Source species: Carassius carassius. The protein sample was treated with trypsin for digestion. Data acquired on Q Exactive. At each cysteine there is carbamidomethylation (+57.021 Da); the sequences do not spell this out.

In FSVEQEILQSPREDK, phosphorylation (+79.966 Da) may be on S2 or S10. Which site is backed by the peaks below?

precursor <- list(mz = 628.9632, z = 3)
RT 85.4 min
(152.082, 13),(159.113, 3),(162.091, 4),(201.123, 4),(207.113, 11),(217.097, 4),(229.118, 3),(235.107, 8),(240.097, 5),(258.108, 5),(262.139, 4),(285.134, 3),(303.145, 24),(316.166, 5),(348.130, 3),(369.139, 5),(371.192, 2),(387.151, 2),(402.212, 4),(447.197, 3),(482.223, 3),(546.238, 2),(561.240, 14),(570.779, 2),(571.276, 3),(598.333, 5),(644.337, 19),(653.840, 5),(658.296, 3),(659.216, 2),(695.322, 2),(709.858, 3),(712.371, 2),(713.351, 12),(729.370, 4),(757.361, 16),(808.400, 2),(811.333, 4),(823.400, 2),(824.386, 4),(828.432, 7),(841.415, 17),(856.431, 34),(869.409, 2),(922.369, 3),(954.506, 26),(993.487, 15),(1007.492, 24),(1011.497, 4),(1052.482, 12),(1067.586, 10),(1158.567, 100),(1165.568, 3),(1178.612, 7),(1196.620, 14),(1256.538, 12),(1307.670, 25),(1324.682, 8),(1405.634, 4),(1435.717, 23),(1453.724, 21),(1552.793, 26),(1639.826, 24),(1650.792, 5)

When tested against b2 at 235.107, y8 at 1052.482 and y13 at 1650.792, the placement at S10 holds and the placement at S2 does not. Site assignment: S10 (FSVEQEILQS(ph)PREDK).

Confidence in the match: 99%
Identified fragments:
207.11: a2
217.10: b2-H2O
235.11: b2
262.14: y2
316.17: b3-H2O
369.14: EQE-H2O internal
371.19: QEI internal
387.15: EQE internal
644.34: y5
713.35: y6-H3PO4
811.33: y6
841.42: y7-H3PO4
869.41: y14^2
922.37: y7-NH3
954.51: y8-H3PO4
1052.48: y8
1067.59: y9-H3PO4
1165.57: y9
1196.62: y10-H3PO4
1324.68: y11-H3PO4
1405.63: y11-NH3
1453.72: y12-H3PO4
1552.79: y13-H3PO4
1639.83: y14-H3PO4
1650.79: y13